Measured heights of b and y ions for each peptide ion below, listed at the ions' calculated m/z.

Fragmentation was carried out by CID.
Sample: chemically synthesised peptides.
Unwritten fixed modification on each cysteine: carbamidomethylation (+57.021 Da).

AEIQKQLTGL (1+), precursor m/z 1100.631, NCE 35
314.17 [1] b3
442.23 [15] b4
531.31 [3] y5
570.32 [18] b5
659.41 [31] y6
698.38 [66] b6
787.47 [11] y7
811.47 [85] b7
900.55 [28] y8
912.51 [100] b8
969.54 [41] b9

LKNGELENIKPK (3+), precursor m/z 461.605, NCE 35
147.11 [5] y1
186.63 [5] y3²⁺
242.19 [4] b2
243.18 [19] y4²⁺
244.17 [48] y2
271.65 [4] b5²⁺
300.20 [33] y5²⁺
328.19 [9] b6²⁺
356.23 [36] b3
364.72 [12] y6²⁺
372.26 [50] y3
392.71 [21] b7²⁺
413.25 [4] b4
421.26 [32] y7²⁺
449.74 [58] b8²⁺
485.34 [42] y4
506.28 [8] b9²⁺
514.29 [100] y9²⁺
542.29 [48] b5
570.32 [6] b10²⁺
571.31 [6] y10²⁺
599.39 [100] y5
618.85 [9] b11²⁺
635.36 [63] y11²⁺
655.38 [64] b6
728.43 [16] y6
784.42 [30] b7
841.51 [3] y7
898.46 [15] b8
1011.55 [7] b9

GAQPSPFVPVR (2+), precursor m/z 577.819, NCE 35
257.12 [14] b3
354.18 [1] b4
371.24 [35] y3
441.21 [8] b5
449.76 [13] y8²⁺
470.31 [2] y4
513.79 [23] y9²⁺
685.33 [1] b7
714.43 [13] y6
784.40 [29] b8
801.46 [2] y7
881.45 [1] b9
898.51 [100] y8

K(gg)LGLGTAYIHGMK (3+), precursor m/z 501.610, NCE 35
147.11 [6] y1
207.13 [7] b3²⁺
236.62 [7] y4²⁺
278.15 [3] y2
293.16 [8] y5²⁺
335.17 [24] y3
342.71 [4] b6²⁺
356.23 [31] b2
374.69 [34] y6²⁺
378.22 [3] b7²⁺
410.21 [31] y7²⁺
413.25 [8] b3
459.76 [8] b8²⁺
460.74 [14] y8²⁺
472.23 [51] y4
516.30 [4] b9²⁺
526.33 [8] b4
545.79 [6] y10²⁺
574.30 [100] y11²⁺
583.36 [9] b5
584.83 [7] b10²⁺
585.32 [60] y5
613.34 [19] b11²⁺
630.84 [27] y12²⁺
678.86 [36] b12²⁺
684.40 [14] b6
748.38 [45] y6
755.44 [29] b7
819.42 [12] y7
918.50 [10] b8
920.47 [2] y8
977.49 [4] y9
1031.59 [3] b9

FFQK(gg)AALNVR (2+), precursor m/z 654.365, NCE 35
274.19 [20] y2
286.68 [3] y5²⁺
295.14 [11] b2
388.23 [67] y3
423.20 [15] b3
443.27 [4] y7²⁺
460.75 [1] b7²⁺
501.31 [72] y4
507.30 [46] y8²⁺
572.35 [94] y5
580.83 [28] y9²⁺
643.39 [100] y6
665.34 [26] b4
736.38 [40] b5
807.41 [36] b6
885.53 [70] y7
920.50 [42] b7
1013.59 [23] y8
1034.54 [11] b8
1133.61 [18] b9

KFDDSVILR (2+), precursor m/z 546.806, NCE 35
175.12 [12] y1
250.68 [2] y4²⁺
276.17 [9] b2
288.20 [15] y2
297.13 [2] b5²⁺
346.67 [2] b6²⁺
351.71 [2] y6²⁺
391.20 [17] b3
401.29 [15] y3
403.21 [3] b7²⁺
409.22 [4] y7²⁺
500.36 [17] y4
506.22 [31] b4
587.39 [50] y5
593.26 [4] b5
692.33 [8] b6
702.41 [41] y6
805.41 [5] b7
817.44 [67] y7
918.49 [7] b8
964.51 [100] y8

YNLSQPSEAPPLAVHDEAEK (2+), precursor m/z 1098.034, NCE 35
391.20 [3] b3
476.24 [3] y4
478.23 [2] b4
591.26 [3] y5
603.31 [2] y11²⁺
606.29 [7] b5
728.32 [13] y6
746.87 [1] y14²⁺
795.39 [9] y15²⁺
827.39 [10] y7
859.42 [2] y16²⁺
860.42 [1] b16²⁺
898.43 [9] y8
902.94 [7] y17²⁺
919.42 [3] b8
959.48 [9] y18²⁺
960.46 [2] b18²⁺
990.45 [16] b9
1011.51 [2] y9
1016.50 [4] y19²⁺
1024.98 [5] b19²⁺
1108.56 [5] y10
1205.62 [100] y11
1276.65 [23] y12
1297.64 [3] b12
1368.68 [3] b13
1405.70 [4] y13
1467.75 [5] b14
1492.73 [4] y14
1589.78 [79] y15
1604.81 [4] b15
1719.83 [4] b16
1848.88 [2] b17

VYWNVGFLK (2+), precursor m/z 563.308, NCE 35
260.20 [3] y2
263.14 [23] b2
407.27 [7] y3
432.24 [8] y7²⁺
449.22 [4] b3
464.29 [17] y4
513.77 [9] y8²⁺
662.33 [6] b5
677.40 [16] y6
719.35 [6] b6
863.48 [100] y7
866.42 [3] b7
979.50 [3] b8
1026.54 [5] y8

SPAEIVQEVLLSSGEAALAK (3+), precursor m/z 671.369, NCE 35
218.15 [2] y2
256.13 [4] b3
331.23 [4] y3
385.17 [15] b4
402.27 [2] y4
417.22 [4] y9²⁺
473.31 [8] y5
498.26 [21] b5
530.31 [6] y11²⁺
579.84 [4] y12²⁺
597.32 [19] b6
602.35 [8] y6
644.36 [25] y13²⁺
659.37 [100] y7
708.39 [6] y14²⁺
725.38 [15] b7
746.40 [17] y8
757.92 [19] y15²⁺
814.47 [12] y16²⁺
833.44 [33] y9
854.43 [65] b8
878.99 [6] y17²⁺
914.51 [10] y18²⁺
946.52 [40] y10
953.49 [67] b9
963.03 [2] y19²⁺
1059.60 [19] y11
1066.58 [33] b10
1179.66 [4] b11

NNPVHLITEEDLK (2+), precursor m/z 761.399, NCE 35
229.09 [3] b2
260.20 [16] y2
326.15 [5] b3
375.22 [5] y3
425.21 [4] b4
445.25 [6] b8²⁺
504.27 [8] y4
549.30 [22] y9²⁺
562.27 [12] b5
574.29 [1] b10²⁺
598.83 [2] y10²⁺
631.80 [5] b11²⁺
633.31 [9] y5
647.36 [100] y11²⁺
675.36 [18] b6
688.35 [3] b12²⁺
704.38 [13] y12²⁺
734.36 [37] y6
788.44 [17] b7
847.44 [32] y7
889.49 [4] b8
960.52 [37] y8
1018.53 [7] b9
1097.58 [54] y9
1147.57 [7] b10
1196.65 [7] y10
1262.60 [32] b11
1293.70 [24] y11
1375.69 [9] b12